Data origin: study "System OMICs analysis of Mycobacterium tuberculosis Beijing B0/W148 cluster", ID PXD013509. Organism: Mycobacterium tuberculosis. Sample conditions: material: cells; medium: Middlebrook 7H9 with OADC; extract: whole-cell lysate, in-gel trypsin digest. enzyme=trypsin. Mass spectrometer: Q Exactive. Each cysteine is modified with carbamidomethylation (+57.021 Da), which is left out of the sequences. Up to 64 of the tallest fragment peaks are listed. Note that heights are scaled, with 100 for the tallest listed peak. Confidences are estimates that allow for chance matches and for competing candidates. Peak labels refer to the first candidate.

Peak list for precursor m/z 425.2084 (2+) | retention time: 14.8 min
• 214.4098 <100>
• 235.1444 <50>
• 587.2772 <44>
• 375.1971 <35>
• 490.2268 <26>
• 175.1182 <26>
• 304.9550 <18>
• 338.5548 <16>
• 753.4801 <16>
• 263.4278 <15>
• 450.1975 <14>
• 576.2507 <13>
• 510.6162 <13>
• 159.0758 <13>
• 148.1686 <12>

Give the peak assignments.
175.1182	y1
375.1971	y3
490.2268	y4
587.2772	y5
235.1444	a2

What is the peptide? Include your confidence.
1. YVPDAER - very strong